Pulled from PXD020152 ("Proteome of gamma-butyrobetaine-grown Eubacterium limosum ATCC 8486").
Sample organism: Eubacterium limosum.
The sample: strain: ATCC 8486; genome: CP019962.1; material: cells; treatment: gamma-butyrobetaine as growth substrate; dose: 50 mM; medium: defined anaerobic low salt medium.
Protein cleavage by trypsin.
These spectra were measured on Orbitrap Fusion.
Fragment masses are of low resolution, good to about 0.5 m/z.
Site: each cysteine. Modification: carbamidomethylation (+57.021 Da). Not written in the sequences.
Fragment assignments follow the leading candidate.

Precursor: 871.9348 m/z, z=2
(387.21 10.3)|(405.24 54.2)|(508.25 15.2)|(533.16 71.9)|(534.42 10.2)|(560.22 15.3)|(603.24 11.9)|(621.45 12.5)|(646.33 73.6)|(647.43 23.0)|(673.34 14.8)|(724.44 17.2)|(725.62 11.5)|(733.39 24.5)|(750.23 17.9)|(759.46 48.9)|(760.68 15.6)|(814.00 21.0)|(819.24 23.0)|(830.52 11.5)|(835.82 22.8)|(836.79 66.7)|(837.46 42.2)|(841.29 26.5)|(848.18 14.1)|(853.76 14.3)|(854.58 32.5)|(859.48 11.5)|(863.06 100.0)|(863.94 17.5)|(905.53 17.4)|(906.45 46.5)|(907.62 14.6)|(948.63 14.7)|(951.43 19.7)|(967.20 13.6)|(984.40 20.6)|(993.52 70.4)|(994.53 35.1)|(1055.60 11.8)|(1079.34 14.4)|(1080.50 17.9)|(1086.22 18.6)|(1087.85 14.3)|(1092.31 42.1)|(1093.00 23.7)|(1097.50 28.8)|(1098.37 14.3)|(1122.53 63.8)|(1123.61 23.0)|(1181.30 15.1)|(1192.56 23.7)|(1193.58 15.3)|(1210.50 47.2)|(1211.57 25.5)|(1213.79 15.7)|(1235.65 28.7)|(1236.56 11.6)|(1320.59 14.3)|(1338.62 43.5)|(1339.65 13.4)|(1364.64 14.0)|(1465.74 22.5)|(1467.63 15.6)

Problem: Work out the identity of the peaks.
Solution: y(3)-H2O 387.21 | y(3) 405.24 | b(4) 508.25 | y(4) 533.16 | b(5)-H2O 603.24 | y(5) 646.33 | y(5) 13C 647.43 | b(6)-NH3 or y(12)²⁺ 733.39 | b(6) 750.23 | y(6) 759.46 | b(7)-H2O 819.24 | b(7) 837.46 | parent-H2O²⁺ 863.06 | y(7) 906.45 | y(7) 13C 907.62 | b(8) 984.40 | y(8) 993.52 | y(8) 13C 994.53 | b(9)-NH3 1080.50 | b(9) 1097.50 | b(9) 13C 1098.37 | y(9) 1122.53 | y(9) 13C 1123.61 | b(10)-H2O 1192.56 | b(10) 1210.50 | b(10) 13C 1211.57 | y(10) 1235.65 | y(10) 13C 1236.56 | b(11)-H2O 1320.59 | b(11) 1338.62 | b(11) 13C 1339.65 | y(11) 1364.64 | y(12) 1465.74 | b(12) 1467.63

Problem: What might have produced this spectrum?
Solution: YNTELESFILQETR
How sure: confident

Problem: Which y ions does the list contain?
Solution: y3, y4, y5, y6, y7, y8, y9, y10, y11 and y12.

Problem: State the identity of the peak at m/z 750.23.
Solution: At m/z 750.23: b(6), corresponding to the first 6 residues (YNTELE), charge 1+.

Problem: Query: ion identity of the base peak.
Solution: m/z 863.06 is labelled parent-H2O²⁺, which refers to the whole peptide after loss of water.

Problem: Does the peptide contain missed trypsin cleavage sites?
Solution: The peptide contains none.